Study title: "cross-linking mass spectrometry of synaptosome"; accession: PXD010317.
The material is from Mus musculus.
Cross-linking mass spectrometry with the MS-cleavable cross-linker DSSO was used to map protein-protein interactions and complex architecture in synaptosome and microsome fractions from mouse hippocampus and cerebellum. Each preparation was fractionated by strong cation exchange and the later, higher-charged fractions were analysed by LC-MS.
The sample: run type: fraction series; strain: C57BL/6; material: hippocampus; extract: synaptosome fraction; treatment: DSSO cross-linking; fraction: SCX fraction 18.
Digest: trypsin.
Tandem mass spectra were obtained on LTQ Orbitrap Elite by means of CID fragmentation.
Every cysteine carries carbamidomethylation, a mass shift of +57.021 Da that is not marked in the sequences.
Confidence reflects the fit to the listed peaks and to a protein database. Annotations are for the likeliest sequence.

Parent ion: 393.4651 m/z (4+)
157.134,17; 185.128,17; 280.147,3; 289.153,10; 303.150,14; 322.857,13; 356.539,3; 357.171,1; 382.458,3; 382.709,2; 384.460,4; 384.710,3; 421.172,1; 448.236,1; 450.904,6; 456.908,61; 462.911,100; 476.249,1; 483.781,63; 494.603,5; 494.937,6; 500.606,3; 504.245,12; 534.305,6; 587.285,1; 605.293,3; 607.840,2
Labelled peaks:
m/z 483.781: y8++
m/z 322.857: y8+++
m/z 534.305: y9++
m/z 356.539: y9+++
m/z 607.840: y10++
m/z 462.911: y12+++
m/z 500.606: y13+++
m/z 185.128: b2
m/z 504.245: b5
m/z 605.293: b6
m/z 587.285: b6-H2O
m/z 157.134: a2
m/z 476.249: a5
m/z 421.172: N[Deamidated]GFT internal
Rank 1: ALN[Deamidated]GFTPLHIACKK (prob. 85%)
Modified residues: deamidation on N3
Formula: C71H115N19O19S
Calculated monoisotopic mass: 1569.8337 Da
Error: -1.6 ppm
Backbone bonds with an ion: 5 of 13
Neutral mass: 1569.831 Da